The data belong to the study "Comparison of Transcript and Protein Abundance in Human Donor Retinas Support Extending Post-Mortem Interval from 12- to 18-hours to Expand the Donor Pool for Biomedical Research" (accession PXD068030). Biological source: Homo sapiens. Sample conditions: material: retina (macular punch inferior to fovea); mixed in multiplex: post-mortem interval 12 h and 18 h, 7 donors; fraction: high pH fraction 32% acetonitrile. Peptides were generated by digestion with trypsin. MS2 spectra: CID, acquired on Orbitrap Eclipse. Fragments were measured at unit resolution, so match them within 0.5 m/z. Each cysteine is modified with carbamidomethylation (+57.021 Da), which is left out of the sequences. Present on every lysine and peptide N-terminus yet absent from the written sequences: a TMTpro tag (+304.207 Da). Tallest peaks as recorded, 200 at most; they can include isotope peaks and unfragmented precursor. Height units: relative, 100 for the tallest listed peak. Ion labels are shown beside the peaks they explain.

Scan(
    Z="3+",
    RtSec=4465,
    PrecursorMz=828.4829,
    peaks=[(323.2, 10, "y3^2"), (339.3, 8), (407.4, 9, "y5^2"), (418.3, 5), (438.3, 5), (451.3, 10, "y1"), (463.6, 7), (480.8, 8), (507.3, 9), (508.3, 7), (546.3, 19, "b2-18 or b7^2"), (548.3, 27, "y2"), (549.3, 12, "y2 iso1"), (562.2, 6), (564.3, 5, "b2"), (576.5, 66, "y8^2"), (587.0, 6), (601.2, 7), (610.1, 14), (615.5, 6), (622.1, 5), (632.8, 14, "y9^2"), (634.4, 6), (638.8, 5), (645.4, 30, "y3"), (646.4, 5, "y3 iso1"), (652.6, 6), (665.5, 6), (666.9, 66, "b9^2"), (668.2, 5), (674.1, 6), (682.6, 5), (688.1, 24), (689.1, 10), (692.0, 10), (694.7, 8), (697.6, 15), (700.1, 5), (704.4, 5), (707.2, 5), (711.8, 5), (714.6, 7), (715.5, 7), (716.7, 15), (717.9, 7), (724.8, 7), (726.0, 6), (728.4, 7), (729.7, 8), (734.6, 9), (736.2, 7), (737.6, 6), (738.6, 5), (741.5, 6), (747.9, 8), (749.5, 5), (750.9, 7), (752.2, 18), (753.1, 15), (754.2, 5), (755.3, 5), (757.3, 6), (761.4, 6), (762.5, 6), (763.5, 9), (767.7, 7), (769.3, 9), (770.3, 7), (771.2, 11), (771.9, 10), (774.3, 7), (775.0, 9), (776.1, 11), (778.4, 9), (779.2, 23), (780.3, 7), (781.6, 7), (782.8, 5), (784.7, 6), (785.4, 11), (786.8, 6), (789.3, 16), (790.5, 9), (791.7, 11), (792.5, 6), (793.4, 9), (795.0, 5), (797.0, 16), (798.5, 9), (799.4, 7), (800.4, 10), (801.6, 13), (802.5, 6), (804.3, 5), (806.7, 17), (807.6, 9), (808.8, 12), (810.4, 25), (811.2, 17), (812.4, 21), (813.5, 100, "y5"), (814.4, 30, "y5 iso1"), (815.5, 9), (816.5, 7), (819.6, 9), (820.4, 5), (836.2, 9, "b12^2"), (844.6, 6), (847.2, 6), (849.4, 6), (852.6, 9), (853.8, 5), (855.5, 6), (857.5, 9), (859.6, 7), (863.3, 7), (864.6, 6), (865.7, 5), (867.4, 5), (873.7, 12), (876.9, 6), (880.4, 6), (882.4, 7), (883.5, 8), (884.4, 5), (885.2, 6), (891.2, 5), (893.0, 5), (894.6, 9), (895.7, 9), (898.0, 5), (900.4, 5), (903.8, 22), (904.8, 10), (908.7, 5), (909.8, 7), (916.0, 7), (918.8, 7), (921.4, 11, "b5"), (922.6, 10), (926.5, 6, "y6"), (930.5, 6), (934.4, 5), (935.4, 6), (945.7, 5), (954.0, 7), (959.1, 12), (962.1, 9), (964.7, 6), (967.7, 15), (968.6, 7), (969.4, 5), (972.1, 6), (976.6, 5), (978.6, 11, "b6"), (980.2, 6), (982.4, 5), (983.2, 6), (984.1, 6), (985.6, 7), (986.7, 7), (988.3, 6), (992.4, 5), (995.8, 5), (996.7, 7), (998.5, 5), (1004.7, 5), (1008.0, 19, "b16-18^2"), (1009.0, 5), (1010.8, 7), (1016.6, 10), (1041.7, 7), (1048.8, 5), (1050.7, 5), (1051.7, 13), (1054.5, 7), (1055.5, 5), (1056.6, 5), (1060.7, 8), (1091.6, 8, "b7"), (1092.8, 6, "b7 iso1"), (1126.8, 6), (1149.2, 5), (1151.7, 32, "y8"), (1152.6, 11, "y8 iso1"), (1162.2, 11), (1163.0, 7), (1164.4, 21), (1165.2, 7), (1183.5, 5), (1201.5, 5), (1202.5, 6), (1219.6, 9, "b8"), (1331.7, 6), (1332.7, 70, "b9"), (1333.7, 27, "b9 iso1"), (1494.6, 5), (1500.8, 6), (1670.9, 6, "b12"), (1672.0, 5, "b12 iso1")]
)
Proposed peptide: VCQQTGLQIPQLPAPPK
Estimated confidence: 99%
Lower-ranked matches: none
Mods: only the fixed ones; Formula: C99[13C]14H189N25[15N]4O30S; Monoisotopic mass: 2482.4227 Da; Mass error: +1.7 ppm; Share of listed intensity explained: 32%; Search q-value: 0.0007; Protein match: MICOS complex subunit MIC13 (MICOS13, Q5XKP0); Position in protein: 59-75; Organism: Homo sapiens; Observed mass: 2482.427 Da